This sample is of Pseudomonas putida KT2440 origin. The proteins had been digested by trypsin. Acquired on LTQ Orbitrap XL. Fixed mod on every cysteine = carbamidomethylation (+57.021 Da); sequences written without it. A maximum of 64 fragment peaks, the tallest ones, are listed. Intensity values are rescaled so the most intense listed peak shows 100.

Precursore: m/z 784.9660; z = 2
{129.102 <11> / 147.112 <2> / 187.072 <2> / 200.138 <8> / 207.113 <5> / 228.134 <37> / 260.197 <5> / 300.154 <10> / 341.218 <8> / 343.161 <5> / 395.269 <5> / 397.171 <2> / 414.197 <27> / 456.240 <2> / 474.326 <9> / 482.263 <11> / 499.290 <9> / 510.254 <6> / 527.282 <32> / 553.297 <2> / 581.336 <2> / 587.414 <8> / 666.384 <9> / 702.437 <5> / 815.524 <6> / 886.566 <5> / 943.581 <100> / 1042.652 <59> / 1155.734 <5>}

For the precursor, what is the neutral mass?
1567.917 Da, the result of (m/z minus 1.00728) times 2.

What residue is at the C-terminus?
Lysine (K)

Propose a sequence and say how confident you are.
ADLNLVGALDLTILK, very strong

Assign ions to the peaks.
129.102 y1-H2O, 147.112 y1, 187.072 b2, 200.138 internal-LN-CO, 228.134 internal-LN, 260.197 y2, 300.154 b3, 341.218 internal-LNL, 343.161 internal-DLN, 397.171 b4-NH3, 414.197 b4, 474.326 y4, 499.290 a5, 510.254 b5-NH3, 527.282 b5, 587.414 y5, 702.437 y6, 815.524 y7, 886.566 y8, 943.581 y9, 1042.652 y10, 1155.734 y11

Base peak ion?
m/z 943.581: y9, the last 9 residues (GALDLTILK), charge 1+.

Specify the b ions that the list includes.
b2, b3, b4 and b5.